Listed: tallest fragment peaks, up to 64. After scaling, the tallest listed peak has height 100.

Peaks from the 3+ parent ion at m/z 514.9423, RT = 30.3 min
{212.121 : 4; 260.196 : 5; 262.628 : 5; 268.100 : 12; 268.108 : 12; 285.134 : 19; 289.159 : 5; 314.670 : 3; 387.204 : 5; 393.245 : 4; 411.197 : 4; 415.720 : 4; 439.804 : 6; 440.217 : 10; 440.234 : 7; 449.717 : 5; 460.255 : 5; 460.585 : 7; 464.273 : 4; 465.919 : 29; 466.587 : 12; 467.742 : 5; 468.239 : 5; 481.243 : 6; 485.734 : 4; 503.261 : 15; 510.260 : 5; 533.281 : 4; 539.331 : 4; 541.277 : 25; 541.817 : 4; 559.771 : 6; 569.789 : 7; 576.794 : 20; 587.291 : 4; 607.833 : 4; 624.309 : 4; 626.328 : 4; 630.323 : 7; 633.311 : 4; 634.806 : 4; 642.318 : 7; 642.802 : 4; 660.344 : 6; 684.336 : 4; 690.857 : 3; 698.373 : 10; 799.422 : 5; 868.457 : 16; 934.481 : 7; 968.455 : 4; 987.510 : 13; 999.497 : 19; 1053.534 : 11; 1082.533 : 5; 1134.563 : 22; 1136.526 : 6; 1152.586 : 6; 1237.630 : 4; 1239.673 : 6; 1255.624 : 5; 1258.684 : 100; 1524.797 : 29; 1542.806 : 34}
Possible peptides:
* FHTERPEALAMLK, probability 0.99
Modified residues: none
Explained intensity: 47%
Bond coverage: 6 of 12
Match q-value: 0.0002
Protein match: Tryptophan 2,3-dioxygenase (kynA, Q9A4E8)
Stretches of unproven order: T3-A8, L12-K13
Annotated peaks: 260.196 is y2, 285.134 is b2, 387.204 is int(ALAM), 440.217 is b7-H2O²⁺, 465.919 is y12³⁺, 541.277 is b9²⁺, 576.794 is b10²⁺, 633.311 is b11-H2O²⁺, 642.318 is b11²⁺, 698.373 is y12²⁺, 968.455 is b8, 1134.563 is b10-H2O, 1152.586 is b10, 1258.684 is y11, 1542.806 is prec

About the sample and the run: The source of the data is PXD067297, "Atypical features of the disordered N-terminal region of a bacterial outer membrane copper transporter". The sample was prepared from Caulobacter vibrioides NA1000. Sample details: strain: NA1000; medium: PYE. Digested with trypsin. The instrument was timsTOF Pro.